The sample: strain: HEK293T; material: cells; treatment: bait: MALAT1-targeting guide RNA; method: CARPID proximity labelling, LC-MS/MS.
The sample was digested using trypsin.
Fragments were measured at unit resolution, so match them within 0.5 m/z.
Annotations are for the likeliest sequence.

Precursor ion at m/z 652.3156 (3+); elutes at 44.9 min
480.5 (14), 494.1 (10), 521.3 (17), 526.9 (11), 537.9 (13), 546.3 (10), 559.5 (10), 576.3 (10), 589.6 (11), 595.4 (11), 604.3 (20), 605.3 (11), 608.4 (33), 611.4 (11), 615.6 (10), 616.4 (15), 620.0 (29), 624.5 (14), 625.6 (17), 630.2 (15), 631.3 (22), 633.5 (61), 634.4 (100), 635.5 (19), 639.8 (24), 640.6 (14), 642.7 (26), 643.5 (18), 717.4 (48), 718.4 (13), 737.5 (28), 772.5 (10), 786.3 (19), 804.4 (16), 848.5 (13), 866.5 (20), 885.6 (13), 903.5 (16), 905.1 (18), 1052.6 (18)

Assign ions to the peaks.
y4 = 521.3; y9 2+ = 526.9; y10 2+ or a5 = 576.3; b5 = 604.3; y5 = 608.4; y11 2+ = 620.0; b6 = 717.4; b6 isotope = 718.4; y6 = 737.5; b15 2+ or y7-H2O = 848.5; y7 = 866.5; b8-H2O = 885.6; b8 = 903.5; y9 = 1052.6

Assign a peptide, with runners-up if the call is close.
M[Oxidation]VEDLISVGEEESFNLK
Assignment confidence: firm, 99%
Competing matches: nothing close

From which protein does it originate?
HEAT repeat-containing protein 1 (HEATR1, Q9H583), residues 683 to 699.

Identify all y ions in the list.
y4, y5, y6, y7, y9 and y11.

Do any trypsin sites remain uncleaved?
Zero missed sites.